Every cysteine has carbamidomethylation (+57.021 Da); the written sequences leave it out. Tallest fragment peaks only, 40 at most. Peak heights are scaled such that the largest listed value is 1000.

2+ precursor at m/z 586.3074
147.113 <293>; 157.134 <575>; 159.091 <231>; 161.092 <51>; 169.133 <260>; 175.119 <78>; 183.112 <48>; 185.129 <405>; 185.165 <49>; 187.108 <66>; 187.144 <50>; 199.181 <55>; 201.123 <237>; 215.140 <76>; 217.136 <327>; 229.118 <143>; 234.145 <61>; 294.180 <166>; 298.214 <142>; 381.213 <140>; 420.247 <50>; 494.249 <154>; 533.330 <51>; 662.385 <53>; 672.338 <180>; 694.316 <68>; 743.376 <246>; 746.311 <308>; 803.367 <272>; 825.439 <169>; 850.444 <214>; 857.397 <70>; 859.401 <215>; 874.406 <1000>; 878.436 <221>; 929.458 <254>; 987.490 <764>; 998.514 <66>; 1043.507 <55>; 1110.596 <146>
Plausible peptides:
#1 ALIAFNPEFK + a sodium ion in place of a proton (+21.982 Da) (site open) (90%)
Protein: Small ribosomal subunit protein uS9 (rpsI, Q6MQH4)
Residues: 88-97
Measured neutral mass: 1170.600 Da
Fragment annotation:
ion	m/z
y1	147.113
a2	157.134
b2	185.129
y2	294.180
b3	298.214
y8++	494.249
y6	803.367
a8	850.444
y7	874.406
b8	878.436
y8	987.490

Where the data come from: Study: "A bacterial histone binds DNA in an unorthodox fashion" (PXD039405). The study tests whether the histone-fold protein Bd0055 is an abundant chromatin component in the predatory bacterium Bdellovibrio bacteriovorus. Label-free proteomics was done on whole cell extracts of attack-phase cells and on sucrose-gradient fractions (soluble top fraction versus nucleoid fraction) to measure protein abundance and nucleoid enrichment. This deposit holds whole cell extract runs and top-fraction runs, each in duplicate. Sample details: organism: Bdellovibrio bacteriovorus; material: cells; extract: whole cell extract; method: Q Exactive, HCD, 120 min gradient. Protease used: trypsin. How were the ions fragmented? By HCD.